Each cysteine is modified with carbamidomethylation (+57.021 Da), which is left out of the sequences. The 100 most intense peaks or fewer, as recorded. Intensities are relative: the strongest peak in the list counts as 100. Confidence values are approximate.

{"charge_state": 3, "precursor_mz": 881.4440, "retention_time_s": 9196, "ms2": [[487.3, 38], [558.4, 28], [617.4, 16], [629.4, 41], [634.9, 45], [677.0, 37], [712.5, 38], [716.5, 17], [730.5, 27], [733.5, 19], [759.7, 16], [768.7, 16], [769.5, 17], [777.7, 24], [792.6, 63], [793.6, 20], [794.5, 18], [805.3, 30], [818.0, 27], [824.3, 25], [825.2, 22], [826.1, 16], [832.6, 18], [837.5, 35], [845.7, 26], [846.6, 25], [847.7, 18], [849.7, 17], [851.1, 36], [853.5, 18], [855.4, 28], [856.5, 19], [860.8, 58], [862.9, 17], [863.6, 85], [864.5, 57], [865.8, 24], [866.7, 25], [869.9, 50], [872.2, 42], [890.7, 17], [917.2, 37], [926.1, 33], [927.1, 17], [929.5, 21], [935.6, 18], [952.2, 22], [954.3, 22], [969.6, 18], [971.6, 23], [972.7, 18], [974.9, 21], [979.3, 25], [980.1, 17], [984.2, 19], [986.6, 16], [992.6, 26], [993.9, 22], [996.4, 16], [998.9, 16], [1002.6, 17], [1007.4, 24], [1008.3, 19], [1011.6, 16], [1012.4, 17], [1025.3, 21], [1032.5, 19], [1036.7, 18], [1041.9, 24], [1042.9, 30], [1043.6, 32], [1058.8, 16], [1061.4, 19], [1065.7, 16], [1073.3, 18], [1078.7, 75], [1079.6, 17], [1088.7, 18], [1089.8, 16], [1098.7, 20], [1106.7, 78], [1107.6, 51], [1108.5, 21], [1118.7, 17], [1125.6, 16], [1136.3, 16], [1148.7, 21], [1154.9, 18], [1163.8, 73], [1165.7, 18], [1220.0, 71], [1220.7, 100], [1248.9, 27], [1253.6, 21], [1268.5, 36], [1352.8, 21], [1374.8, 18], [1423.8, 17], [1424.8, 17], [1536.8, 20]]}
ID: GEFYNEASNLQVAINEAYAAGLIGK, probability 0.99
Monoisotopic mass: 2641.3024 Da
Precursor mass error: +2.9 ppm
Cleavages seen: 15 of 24
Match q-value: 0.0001
Peak annotations: 863.6: y9+, 1106.7: y11+, 1078.7: b20++, 1163.8: b22++, 792.6: y8+, 864.5: y9+ 13C, 1107.6: y11+ 13C, 629.4: y7+, 487.3: y5+, 712.5: b13++, 677.0: b12++, 926.1: b17++, 558.4: y6+, 1248.9: b24++, 992.6: y10+, 952.2: y19++, 1253.6: b11+, 1352.8: b12+, 793.6: y8+ 13C, 1536.8: b14+, 890.7: b16++, 1423.8: b13+, 1424.8: b13+ 13C, 1012.4: b9+, 1125.6: b10+, 759.7: y15++

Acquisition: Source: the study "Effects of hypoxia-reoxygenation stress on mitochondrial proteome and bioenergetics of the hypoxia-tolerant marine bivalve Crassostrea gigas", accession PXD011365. The sample was sourced from Magallana gigas. Recorded for this sample: material: gill mitochondria; extract: phosphoprotein-enriched mitochondrial proteins. The protease used was trypsin. Fragmentation used: CID. Fragments were measured at unit resolution, so match them within 0.5 m/z.